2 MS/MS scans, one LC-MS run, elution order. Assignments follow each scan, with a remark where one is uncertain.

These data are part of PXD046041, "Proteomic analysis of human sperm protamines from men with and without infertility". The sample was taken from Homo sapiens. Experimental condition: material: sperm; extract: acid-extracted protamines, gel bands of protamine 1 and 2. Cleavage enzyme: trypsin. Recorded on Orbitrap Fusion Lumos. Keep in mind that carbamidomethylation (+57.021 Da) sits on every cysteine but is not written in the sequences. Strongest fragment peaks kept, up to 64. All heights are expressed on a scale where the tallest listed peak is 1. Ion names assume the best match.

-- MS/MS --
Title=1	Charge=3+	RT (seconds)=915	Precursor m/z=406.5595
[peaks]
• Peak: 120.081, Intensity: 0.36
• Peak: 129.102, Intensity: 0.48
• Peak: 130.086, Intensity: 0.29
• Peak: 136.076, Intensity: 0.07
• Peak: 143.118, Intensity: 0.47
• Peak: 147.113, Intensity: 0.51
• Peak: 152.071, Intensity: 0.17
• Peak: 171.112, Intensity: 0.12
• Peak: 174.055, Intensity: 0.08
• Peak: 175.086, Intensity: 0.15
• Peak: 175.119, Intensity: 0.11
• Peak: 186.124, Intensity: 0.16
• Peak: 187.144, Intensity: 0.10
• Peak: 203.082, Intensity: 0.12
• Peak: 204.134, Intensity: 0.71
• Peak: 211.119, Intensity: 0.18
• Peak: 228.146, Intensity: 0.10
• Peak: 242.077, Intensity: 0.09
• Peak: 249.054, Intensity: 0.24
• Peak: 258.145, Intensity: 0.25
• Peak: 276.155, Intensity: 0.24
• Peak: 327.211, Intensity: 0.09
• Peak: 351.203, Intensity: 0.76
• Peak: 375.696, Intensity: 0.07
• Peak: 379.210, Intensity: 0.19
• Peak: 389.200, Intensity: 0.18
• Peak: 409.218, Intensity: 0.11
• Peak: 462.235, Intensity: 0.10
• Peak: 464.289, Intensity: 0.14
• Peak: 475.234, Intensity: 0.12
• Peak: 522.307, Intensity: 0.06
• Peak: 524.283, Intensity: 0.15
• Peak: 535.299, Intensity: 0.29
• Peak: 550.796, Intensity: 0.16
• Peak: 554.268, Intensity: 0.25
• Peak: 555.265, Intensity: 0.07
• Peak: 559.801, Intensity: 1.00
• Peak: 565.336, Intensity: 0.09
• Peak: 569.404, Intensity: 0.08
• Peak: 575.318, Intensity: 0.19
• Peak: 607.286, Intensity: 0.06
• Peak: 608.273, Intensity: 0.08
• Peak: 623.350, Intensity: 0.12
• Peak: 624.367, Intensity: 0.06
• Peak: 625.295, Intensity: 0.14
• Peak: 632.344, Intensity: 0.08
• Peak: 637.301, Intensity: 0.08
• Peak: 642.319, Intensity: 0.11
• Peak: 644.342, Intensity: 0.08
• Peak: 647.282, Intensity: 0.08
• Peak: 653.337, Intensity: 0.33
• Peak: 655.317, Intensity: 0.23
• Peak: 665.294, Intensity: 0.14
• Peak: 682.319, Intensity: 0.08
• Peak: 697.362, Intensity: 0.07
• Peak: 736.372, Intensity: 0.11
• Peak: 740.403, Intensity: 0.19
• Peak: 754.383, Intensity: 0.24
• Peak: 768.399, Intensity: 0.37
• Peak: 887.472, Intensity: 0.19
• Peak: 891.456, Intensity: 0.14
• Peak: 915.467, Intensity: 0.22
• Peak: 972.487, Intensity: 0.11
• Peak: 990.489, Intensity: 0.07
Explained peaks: 147.113 y1 +K | 204.134 y3^2 +FL | 464.289 y4 +G | 565.336 y5 +T | 653.337 b5 | 754.383 b6 +T | 129.102 y1-H2O | 130.086 y1-NH3 | 736.372 b6-H2O | 120.081 immonium F
Interpretation: TTRFFTGFLK - possible

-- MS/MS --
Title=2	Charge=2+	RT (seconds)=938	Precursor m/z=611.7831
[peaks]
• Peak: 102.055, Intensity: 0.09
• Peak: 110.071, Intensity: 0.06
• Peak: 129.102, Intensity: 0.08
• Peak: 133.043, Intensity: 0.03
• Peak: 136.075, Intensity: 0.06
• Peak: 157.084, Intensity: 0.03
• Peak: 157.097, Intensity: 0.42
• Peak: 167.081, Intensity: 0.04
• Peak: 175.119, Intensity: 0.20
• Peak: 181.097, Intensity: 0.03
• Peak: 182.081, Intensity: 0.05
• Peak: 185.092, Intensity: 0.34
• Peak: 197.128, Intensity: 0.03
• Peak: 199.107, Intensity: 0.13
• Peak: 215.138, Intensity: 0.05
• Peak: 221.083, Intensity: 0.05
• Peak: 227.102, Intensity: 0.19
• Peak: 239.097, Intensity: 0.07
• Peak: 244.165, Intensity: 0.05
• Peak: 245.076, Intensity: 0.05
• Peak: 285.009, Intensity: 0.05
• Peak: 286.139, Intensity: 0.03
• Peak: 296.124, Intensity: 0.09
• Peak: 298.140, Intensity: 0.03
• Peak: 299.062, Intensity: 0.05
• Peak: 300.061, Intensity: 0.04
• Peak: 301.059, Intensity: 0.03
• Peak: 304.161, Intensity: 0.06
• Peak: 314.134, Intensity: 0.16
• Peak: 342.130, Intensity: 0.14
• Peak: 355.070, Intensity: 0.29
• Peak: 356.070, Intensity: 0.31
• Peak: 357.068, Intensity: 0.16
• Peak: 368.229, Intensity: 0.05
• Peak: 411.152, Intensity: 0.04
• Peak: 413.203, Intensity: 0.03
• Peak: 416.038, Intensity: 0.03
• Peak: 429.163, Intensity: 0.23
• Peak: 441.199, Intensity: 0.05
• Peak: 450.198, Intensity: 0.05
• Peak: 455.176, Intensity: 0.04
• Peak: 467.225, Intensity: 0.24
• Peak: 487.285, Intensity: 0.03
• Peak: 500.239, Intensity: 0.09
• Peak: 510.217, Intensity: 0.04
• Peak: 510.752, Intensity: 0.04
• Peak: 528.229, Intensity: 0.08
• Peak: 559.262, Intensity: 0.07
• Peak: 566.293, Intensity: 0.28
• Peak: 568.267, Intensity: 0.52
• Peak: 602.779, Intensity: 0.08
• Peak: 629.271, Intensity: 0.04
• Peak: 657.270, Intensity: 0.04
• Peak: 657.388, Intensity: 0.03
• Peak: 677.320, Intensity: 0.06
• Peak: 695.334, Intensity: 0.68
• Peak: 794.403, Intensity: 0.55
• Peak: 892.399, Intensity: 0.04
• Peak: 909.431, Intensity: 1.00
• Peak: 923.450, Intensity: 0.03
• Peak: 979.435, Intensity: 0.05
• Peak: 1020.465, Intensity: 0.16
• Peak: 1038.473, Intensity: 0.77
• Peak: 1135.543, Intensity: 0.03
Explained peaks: nothing assigned
Interpretation: unidentified